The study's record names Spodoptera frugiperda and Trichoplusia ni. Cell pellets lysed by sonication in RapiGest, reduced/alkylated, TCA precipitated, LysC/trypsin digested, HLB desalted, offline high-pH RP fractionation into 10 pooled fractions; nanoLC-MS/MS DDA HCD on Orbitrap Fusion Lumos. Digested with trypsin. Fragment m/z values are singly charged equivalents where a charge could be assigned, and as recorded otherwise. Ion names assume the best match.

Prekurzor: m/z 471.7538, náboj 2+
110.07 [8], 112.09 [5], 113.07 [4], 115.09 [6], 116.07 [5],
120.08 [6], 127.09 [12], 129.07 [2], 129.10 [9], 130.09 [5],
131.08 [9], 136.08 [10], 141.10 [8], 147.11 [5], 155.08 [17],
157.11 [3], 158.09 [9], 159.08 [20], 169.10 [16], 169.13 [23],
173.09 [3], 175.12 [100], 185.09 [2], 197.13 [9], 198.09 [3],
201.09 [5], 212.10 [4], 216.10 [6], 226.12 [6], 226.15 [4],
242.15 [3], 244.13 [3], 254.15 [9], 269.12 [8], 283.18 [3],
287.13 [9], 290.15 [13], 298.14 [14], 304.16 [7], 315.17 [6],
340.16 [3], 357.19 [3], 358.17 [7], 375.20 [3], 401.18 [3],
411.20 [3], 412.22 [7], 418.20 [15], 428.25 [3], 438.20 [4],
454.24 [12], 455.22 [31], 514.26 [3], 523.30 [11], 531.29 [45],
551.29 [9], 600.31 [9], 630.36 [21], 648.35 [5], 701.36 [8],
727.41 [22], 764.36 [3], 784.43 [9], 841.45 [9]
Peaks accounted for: y1 +R (175.12), y2 +D (290.15), y3 +Q (418.20), y4 +L (531.29), y5 +V (630.36), y6 +P (727.41), y7 +G (784.43), y8 +G (841.45), b2 +TG (159.08), b3 +G (216.10), b5 +PV (412.22), y1-18 (157.11), y1-17 (158.09), y3-17 (401.18), y4-17 (514.26), b3-18 (198.09), a2 (131.08), int(GP-28) (127.09), int(GP) (155.08), int(PV-28) (169.13), int(PV) (197.13), int(GGP) (212.10), int(LQ) (242.15), imm(R-17) (112.09)
Peptide: TGGPVLQDR, probability 99%
Intensity explained: 57%
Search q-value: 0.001
Precursor neutral mass: 941.493 Da